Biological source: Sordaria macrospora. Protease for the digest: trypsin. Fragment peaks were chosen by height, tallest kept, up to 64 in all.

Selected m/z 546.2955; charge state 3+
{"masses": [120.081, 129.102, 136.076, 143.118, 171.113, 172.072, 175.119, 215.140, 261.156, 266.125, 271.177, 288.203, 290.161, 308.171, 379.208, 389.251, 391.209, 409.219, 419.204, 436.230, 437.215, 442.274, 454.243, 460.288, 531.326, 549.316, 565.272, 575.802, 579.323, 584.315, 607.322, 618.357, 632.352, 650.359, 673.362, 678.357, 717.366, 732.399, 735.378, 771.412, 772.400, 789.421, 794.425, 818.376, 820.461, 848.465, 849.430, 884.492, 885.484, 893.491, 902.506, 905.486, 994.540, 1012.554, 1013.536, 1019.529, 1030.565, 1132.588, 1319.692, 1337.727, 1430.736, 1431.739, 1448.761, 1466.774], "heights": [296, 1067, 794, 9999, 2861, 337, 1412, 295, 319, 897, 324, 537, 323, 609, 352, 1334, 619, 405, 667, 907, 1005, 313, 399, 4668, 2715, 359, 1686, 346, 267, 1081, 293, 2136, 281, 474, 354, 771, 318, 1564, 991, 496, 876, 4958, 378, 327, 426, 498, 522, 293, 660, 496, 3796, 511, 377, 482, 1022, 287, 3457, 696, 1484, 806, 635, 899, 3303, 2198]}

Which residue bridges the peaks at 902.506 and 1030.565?
The peaks are 128.059 apart, matching glutamine (Q) with residue mass 128.059.

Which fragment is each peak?
143.118 [a2], 171.113 [b2], 172.072 [int. GN], 175.119 [y1], 215.140 [int. TL], 266.125 [int. HQ], 271.177 [y2-NH3], 288.203 [y2], 308.171 [int. GLH], 379.208 [int. LHQ], 389.251 [y3], 436.230 [int. GLHQ], 437.215 [int. EGLH], 442.274 [y4-H2O], 460.288 [y4], 531.326 [y5], 575.802 [y11-NH3 2+], 579.323 [a6], 584.315 [y11 2+], 607.322 [b6], 618.357 [y6], 717.366 [b7-H2O], 732.399 [y7], 735.378 [b7], 771.412 [y8-H2O], 772.400 [y8-NH3], 789.421 [y8], 848.465 [b8], 884.492 [y9-H2O], 885.484 [y9-NH3], 902.506 [y9], 905.486 [b9], 1012.554 [y10-H2O], 1013.536 [y10-NH3], 1019.529 [b10], 1030.565 [y10], 1337.727 [y13], 1448.761 [y14-H2O], 1466.774 [y14]

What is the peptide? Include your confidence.
GIEGLHQIGNSAATLR
Reliability: 0.99

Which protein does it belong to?
Dipeptidase (SMACR_06589, A0A8S8ZTT7), residues 237 to 252.

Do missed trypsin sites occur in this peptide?
None were missed.

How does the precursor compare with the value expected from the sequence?
-2.8 ppm, based on a calculated m/z of 546.2970.

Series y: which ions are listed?
y1, y2, y3, y4, y5, y6, y7, y8, y9, y10, y11, y13 and y14.